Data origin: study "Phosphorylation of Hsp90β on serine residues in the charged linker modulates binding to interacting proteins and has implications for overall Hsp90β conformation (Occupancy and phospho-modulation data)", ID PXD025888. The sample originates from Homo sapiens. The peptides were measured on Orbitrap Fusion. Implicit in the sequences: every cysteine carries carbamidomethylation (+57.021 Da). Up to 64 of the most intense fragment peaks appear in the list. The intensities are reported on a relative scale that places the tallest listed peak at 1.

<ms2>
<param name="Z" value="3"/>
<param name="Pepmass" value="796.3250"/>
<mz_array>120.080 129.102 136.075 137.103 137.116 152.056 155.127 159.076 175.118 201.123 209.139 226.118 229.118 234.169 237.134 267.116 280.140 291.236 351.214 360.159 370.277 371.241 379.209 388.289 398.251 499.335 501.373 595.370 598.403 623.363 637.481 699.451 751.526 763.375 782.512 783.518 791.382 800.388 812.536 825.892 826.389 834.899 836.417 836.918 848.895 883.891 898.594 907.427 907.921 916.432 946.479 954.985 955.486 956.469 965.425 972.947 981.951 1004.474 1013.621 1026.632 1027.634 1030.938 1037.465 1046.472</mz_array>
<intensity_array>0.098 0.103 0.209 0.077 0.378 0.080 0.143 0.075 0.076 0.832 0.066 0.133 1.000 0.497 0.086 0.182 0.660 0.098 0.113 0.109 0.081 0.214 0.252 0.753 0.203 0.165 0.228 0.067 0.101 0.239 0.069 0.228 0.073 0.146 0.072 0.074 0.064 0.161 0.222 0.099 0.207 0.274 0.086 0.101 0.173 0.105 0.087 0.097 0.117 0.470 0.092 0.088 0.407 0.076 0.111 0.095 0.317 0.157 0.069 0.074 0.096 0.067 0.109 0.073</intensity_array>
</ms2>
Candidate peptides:
1. VEMYS(ph)GS(ph)DDDDDFNK(+8)LPK(+8)K(+8) - 0.98
Modifications: phosphorylation on S5, phosphorylation on S7, a heavy SILAC label on K15, a heavy SILAC label on K18 and a heavy SILAC label on K19
Elemental formula: C76[13C]18H145N17[15N]6O42P2S
Monoisotopic mass: 2385.9539 Da
Mass error: -0.3 ppm
Bonds covered: 10 of 18
Precursor neutral mass: 2385.953 Da
Residues whose order the peaks leave open: V1-E2, Y4-D11
Fragment ions: 120.080 is imm. F, 136.075 is imm. Y, 137.116 is y1-H2O, 155.127 is y1, 201.123 is a2, 229.118 is b2, 291.236 is y2, 360.159 is b3, 370.277 is y3-H2O, 388.289 is y3, 501.373 is y4, 637.481 is y5, 751.526 is y6, 800.388 is y14-H3PO4(2+), 883.891 is y15-H3PO4(2+), 898.594 is y7, 965.425 is y16-H3PO4(2+), 1013.621 is y8, 1030.938 is y17-H3PO4(2+)